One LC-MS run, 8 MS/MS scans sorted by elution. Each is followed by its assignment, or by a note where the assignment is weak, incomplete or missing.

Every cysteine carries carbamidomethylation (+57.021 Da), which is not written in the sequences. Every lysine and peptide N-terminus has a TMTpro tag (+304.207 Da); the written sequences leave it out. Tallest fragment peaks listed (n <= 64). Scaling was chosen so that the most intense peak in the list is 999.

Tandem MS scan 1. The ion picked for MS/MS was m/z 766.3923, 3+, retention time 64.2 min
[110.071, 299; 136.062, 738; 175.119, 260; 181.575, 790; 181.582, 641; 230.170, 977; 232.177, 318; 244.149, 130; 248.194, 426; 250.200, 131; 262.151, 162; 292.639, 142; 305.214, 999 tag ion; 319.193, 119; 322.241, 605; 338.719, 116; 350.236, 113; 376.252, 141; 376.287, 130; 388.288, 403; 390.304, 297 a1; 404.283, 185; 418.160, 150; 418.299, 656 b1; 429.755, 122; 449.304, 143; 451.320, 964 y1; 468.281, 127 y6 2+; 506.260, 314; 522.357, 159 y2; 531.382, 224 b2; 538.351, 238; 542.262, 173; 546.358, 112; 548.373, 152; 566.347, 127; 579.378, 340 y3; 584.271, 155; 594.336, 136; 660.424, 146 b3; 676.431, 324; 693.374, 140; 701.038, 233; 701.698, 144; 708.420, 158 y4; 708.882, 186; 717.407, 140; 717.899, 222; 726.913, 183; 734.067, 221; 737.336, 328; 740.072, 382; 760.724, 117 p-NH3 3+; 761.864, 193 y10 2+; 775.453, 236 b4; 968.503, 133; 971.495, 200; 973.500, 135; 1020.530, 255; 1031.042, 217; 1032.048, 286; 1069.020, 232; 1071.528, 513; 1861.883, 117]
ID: IIEDNEY(+79.97)TAREGAK (uncertain) or LIEDNEY(+79.97)TAREGAK (uncertain) or IIEDNEYT(+79.97)AREGAK (outside chance)

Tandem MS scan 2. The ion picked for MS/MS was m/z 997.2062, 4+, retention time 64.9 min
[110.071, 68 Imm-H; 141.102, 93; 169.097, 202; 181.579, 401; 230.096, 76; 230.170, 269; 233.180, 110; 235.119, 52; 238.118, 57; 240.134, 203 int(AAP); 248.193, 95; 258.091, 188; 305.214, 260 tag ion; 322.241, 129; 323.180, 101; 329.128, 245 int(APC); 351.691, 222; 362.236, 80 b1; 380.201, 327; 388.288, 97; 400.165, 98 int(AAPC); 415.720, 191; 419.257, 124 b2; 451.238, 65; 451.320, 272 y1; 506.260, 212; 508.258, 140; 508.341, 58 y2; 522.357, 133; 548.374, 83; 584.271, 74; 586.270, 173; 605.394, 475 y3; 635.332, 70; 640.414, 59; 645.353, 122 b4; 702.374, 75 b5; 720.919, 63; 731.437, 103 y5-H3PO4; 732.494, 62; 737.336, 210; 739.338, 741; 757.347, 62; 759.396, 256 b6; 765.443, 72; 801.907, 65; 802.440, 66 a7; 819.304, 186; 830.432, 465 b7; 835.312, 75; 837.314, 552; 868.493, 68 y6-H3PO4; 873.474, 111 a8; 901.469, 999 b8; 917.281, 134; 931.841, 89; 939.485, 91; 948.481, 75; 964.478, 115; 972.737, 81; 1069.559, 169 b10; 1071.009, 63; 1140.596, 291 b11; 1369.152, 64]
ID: GGPEGGAAPAAPCAAGSGPADTEM(+15.99)EEVFDHGS(+79.97)PGK (probable)
Modified residues: oxidation on M24 and phosphorylation on S32
Formula: C152[13C]14H256N41[15N]4O62PS2
Precursor mass error: +4.1 ppm
Source protein: SWI/SNF-related matrix-associated actin-dependent regulator of chromatin subfamily A member 5 (Smarca5, Q91ZW3)
Position in protein: 34-68
Species: Mus musculus

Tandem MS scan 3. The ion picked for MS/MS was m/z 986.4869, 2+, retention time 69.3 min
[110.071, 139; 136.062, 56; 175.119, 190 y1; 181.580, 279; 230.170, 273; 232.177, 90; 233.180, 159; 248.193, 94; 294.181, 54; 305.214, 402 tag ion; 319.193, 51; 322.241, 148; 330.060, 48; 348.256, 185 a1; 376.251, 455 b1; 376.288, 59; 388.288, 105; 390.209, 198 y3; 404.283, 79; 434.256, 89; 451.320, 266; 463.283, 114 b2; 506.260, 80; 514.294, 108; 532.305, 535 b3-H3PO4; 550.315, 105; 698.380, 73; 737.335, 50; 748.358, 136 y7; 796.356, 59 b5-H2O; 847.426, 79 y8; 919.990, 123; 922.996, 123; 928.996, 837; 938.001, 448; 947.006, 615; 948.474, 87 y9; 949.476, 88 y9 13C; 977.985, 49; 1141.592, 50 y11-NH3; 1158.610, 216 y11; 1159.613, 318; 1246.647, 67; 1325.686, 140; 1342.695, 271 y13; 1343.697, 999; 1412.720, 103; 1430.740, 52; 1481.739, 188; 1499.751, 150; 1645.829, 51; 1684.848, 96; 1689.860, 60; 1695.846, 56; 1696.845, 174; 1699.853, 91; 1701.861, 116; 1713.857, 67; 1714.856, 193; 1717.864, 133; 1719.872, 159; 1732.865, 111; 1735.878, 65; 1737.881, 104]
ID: ASS(+79.97)PSPLTVGTAESQR (probable)
Modified residues: phosphorylation on S3
Formula: C73[13C]7H136N21[15N]2O32P
Precursor mass error: -2.2 ppm
Source protein: mRNA-decapping enzyme 1A (Dcp1a, Q91YD3)
Position in protein: 541-556
Species: Mus musculus

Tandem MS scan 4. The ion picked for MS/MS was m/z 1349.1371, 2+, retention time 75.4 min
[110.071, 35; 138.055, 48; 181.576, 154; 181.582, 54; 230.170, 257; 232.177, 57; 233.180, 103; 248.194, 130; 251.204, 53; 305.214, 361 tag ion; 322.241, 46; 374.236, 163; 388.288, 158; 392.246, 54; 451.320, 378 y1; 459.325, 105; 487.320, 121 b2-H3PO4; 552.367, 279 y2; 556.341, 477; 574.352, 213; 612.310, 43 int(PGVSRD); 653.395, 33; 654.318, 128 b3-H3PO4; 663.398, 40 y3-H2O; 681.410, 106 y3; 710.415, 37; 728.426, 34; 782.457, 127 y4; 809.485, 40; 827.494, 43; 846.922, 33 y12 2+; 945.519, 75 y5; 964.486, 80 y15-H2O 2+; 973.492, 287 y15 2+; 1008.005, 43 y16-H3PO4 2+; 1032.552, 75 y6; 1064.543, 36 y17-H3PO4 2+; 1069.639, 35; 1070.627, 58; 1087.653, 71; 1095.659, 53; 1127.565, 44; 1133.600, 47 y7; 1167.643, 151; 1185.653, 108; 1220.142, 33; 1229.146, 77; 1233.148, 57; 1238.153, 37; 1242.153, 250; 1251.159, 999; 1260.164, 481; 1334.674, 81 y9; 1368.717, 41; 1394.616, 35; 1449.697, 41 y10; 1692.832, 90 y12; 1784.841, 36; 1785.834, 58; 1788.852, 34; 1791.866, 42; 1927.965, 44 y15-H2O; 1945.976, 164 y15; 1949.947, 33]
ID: S(+79.97)LS(+79.97)PGVSRDSNTSYTETK (uncertain) or S(+79.97)LSPGVS(+79.97)RDSNTSYTETK (outside chance) or S(+79.97)LSPGVSRDS(+79.97)NTSYTETK (outside chance)
The doubt is over which residue is modified.
Source protein: Apoptotic chromatin condensation inducer in the nucleus (Acin1, Q9JIX8)
Position in protein: 655-672
Species: Mus musculus

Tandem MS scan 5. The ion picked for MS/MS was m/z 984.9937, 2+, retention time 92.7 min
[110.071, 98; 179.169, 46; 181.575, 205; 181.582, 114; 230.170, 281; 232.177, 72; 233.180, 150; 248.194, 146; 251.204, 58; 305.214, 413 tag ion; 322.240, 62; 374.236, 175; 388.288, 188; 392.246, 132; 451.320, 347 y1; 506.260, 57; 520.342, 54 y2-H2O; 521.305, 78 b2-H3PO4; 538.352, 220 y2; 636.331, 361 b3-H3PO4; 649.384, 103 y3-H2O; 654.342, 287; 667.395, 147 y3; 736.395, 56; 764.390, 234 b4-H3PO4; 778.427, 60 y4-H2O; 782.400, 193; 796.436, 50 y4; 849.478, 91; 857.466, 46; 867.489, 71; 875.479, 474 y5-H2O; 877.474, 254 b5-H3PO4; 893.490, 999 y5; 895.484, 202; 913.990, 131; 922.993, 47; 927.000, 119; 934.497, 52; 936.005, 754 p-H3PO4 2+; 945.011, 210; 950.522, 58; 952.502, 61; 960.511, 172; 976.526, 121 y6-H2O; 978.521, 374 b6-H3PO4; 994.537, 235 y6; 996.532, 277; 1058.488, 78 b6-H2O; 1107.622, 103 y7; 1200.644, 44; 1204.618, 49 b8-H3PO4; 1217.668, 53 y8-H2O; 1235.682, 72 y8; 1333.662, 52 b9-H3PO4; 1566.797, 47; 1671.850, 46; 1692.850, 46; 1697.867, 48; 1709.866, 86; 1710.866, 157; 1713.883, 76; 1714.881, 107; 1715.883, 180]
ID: S(+79.97)FDQLTPEESK (uncertain) or SFDQLT(+79.97)PEESK (uncertain)
The doubt is over which residue is modified.
Source protein: Calumenin (Calu, O35887)
Position in protein: 60-70
Species: Mus musculus

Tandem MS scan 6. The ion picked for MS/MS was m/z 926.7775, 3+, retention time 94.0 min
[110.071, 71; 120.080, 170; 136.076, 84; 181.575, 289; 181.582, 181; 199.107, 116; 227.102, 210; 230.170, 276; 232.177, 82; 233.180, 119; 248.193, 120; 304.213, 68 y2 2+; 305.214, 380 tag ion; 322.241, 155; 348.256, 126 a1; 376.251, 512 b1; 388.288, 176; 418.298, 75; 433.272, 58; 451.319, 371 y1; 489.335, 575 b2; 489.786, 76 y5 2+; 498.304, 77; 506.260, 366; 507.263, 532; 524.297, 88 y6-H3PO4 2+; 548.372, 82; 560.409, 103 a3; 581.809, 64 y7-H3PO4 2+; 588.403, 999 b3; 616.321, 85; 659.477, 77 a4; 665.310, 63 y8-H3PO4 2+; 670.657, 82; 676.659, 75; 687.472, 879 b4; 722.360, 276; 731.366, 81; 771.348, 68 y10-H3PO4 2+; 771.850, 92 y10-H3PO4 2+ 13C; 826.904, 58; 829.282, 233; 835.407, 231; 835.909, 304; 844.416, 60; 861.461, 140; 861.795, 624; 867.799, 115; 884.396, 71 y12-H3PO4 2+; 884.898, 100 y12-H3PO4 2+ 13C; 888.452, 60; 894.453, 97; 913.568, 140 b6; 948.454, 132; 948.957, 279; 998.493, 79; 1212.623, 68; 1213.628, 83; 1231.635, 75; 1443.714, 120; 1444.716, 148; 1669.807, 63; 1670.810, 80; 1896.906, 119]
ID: ALVVPEPEPDS(+79.97)DS(+79.97)NQERK (secure)
Modified residues: phosphorylation on S11 and phosphorylation on S13
Formula: C100[13C]14H188N26[15N]4O45P2
Precursor mass error: -2.3 ppm
Source protein: E3 ubiquitin-protein ligase BRE1A (Rnf20, Q5DTM8)
Position in protein: 126-143
Species: Mus musculus

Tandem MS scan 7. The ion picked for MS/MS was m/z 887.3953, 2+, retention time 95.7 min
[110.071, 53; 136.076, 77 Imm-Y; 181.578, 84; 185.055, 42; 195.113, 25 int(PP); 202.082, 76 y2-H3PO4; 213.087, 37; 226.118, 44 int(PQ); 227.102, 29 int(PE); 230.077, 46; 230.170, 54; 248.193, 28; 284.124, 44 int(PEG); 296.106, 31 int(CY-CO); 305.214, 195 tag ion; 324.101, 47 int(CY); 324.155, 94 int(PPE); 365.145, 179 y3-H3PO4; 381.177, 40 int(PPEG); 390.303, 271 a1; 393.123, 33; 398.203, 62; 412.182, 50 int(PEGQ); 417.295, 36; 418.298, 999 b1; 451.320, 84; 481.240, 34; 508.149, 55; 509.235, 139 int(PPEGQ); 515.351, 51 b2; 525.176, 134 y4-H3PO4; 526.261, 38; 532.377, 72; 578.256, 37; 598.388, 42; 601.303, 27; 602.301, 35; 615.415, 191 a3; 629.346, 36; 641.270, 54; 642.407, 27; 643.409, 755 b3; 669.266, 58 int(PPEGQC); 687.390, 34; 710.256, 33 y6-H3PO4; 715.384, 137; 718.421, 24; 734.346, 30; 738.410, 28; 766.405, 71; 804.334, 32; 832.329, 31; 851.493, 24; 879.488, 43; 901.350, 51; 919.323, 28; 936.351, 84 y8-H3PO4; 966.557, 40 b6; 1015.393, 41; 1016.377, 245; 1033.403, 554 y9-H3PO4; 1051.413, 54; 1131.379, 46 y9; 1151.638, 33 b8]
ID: LPQPPEGQCYS(+79.97)N (secure)
Modified residues: phosphorylation on S11
Formula: C67[13C]7H114N17[15N]2O27PS
Precursor mass error: -0.3 ppm

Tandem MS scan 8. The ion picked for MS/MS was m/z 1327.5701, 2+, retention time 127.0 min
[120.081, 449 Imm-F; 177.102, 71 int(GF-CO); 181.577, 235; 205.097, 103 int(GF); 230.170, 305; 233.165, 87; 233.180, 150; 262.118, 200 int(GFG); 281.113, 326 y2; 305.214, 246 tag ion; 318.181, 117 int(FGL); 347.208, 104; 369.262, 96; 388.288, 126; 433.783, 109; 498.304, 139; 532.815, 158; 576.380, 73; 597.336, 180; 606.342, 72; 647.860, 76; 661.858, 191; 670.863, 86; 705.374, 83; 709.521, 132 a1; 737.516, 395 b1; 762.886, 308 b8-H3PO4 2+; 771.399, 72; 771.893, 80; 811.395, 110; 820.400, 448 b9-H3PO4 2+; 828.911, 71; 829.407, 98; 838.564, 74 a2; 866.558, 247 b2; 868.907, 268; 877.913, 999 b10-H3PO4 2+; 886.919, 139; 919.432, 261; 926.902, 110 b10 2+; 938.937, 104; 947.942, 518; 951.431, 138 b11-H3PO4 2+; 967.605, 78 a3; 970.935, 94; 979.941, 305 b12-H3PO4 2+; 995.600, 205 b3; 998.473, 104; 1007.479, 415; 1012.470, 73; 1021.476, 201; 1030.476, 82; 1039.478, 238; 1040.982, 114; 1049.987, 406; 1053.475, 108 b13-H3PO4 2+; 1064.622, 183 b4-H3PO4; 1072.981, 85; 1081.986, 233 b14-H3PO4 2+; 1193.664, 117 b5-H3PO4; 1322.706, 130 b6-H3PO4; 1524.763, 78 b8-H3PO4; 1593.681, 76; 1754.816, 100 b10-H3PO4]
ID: KEES(+79.97)EESDDDM(+15.99)GFGLFD (secure)
Modified residues: phosphorylation on S4 and oxidation on M11
Formula: C97[13C]14H167N20[15N]4O46PS
Precursor mass error: -0.7 ppm

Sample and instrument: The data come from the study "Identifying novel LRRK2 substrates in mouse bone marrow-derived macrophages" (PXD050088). Sample origin: Mus musculus. Digestion: trypsin. Acquisition: HCD on Orbitrap Eclipse.